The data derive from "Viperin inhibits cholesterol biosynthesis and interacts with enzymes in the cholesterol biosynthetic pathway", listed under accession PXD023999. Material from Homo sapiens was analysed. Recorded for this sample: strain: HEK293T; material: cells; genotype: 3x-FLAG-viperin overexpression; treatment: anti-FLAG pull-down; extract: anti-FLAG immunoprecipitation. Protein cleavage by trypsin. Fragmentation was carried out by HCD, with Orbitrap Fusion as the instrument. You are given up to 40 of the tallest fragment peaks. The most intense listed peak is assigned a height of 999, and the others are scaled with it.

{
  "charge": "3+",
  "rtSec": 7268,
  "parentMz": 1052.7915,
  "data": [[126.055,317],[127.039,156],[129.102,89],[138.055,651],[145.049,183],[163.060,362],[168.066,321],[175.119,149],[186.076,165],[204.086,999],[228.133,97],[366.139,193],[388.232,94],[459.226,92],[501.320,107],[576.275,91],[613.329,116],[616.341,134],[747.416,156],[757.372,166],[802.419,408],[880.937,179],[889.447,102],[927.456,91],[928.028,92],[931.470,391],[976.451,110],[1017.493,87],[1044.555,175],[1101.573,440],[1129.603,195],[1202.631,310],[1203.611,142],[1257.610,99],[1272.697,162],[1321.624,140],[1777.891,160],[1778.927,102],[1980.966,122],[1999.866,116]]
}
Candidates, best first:
#1 ISNN[Glycan:HexNAc2Hex6]FTGLEWDLNVR - 90%
PTMs: an N-glycan of composition HexNAc2Hex6 on N4
Molecular formula: C131H206N24O65
Intensity explained: 62%
Protein: Torsin-3A (TOR3A, Q9H497)
Taxon: Homo sapiens
Assigned peaks: 204.09 (oxonium HexNAc), 138.06 (oxonium HexNAc fragment), 1101.57 (y9), 802.42 (y6), 931.47 (y7), 168.07 (oxonium HexNAc-2H2O), 1202.63 (y10), 366.14 (oxonium HexHexNAc), 1044.56 (y8), 186.08 (oxonium HexNAc-H2O), 1777.89 (Y0), 175.12 (y1), 616.34 (y5), 1980.97 (Y1), 501.32 (y4), 889.45 (Y0^2+), 228.13 (int LN), 388.23 (y3), 576.28 (b5)